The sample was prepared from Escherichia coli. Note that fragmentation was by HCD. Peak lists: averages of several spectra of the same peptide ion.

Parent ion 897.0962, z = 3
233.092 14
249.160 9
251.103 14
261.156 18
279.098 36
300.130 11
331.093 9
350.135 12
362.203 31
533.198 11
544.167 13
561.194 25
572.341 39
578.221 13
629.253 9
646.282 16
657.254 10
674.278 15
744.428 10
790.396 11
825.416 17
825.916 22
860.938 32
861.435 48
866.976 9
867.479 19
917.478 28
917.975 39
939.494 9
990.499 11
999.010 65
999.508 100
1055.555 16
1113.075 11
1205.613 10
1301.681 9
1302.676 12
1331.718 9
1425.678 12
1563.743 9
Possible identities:
#1 YDAN[+0.9840]NIYLAANYGETRN[+0.9840]ATPITNK	0.55
#2 YDANN[+0.9840]IYLAANYGETRN[+0.9840]ATPITNK	0.20
#3 YDAN[+0.9840]NIYLAAN[+0.9840]YGETRNATPITNK	0.10
#4 YDAN[+0.9840]N[+0.9840]IYLAANYGETRNATPITNK	0.10
Organism: Escherichia coli
Annotated peaks (best match):
y2: 261.156
y3: 362.203
y5: 572.341
y7: 744.428
y12: 1302.676
y14²⁺: 790.396
y15²⁺: 825.916
y16²⁺: 861.435
y17²⁺: 917.975
y18²⁺: 999.508
y20²⁺: 1113.075
b2: 279.098
b3: 350.135
y18-H2O²⁺: 990.499
b5-H2O: 561.194
b6-H2O: 674.278
a2: 251.103